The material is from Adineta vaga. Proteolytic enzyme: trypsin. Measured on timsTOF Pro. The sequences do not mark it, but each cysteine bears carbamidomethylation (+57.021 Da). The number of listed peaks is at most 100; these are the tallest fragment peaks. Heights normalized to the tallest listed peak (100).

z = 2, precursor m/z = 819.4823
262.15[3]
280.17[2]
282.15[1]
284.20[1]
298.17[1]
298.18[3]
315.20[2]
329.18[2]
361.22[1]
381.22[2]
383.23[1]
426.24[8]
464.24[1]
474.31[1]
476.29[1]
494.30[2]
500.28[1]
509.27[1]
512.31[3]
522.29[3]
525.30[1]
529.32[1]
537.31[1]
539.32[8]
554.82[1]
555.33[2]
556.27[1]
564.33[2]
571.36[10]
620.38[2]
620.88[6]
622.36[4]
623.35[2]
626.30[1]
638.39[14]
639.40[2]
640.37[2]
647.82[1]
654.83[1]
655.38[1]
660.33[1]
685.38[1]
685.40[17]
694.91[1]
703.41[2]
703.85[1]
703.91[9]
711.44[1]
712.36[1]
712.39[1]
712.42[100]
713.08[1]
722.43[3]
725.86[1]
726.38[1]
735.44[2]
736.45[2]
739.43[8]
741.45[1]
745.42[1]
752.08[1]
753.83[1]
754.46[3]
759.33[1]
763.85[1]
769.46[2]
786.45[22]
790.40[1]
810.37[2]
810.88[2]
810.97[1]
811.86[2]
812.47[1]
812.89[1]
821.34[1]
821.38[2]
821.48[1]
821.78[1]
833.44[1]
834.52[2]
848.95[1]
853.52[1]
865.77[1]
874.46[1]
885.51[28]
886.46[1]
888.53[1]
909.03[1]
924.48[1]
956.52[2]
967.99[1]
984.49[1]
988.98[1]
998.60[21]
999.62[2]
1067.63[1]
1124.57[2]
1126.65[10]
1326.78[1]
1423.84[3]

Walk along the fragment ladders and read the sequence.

The 2+ precursor at m/z 819.4823 corresponds to a neutral mass of 1636.950 Da.

y ions, from the C-terminus, starting at water plus a proton (19.018):
y2 262.15: +243.13 = a gap that could be D + K, or R + S
y3 361.22: +99.07 = V
y4 474.31: +113.09 = L/I
y5 571.36: +97.05 = P
y6 685.40: +114.04 = N
y7 786.45: +101.05 = T
y8 885.51: +99.06 = V
y9 998.60: +113.09 = L/I
y10 1126.65: +128.05 = Q
y12 1326.78: +200.13 = a gap that could be L/I + S, or T + V
y13 1423.84: +97.06 = P
MH+ exceeds the last y ion by 214.12, corresponding to a gap that could be L/I + T

b series | from N-terminus | start H+ (1.007):
b? 512.31: +511.30 = a stretch of undetermined residues
b? 640.37: +128.06 = Q
b? 1067.63: +427.26 = a stretch of undetermined residues

Reading, N- to C-terminus: [214.12 Da]P[200.13 Da]QLVTNPLV[243.13 Da] (unresolved stretches are given as masses). I and L are not distinguished.

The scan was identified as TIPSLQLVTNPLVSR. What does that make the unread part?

214.12 Da is TI, whose residues add up to 214.132.
200.13 Da is SL, whose residues add up to 200.116.
243.13 Da is SR, whose residues add up to 243.133.
The peptide's calculated mass is 1636.951 Da.

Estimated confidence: very strong
Marked peaks: 262.15 y2 +SR, 361.22 y3 +V, 474.31 y4 +L, 571.36 y5 +P, 685.40 y6 +N, 786.45 y7 +T, 885.51 y8 +V, 998.60 y9 +L, 1126.65 y10 +Q, 620.38 y11++ +L, 1326.78 y12 +S, 1423.84 y13 +P, 712.42 y13++, 512.31 b5, 640.37 b6 +Q, 1067.63 b10, 554.82 y10-H2O++, 655.38 y12-NH3++, 703.41 y13-H2O++, 703.91 y13-NH3++, 381.22 b4-H2O, 494.30 b5-H2O, 622.36 b6-H2O, 623.35 b6-NH3, 735.44 b7-H2O, 834.52 b8-H2O, 810.97 parent-NH3++, 280.17 int IPS-H2O, 298.18 int IPS, 329.18 int SLQ, 426.24 int PSLQ, 638.39 int PSLQLV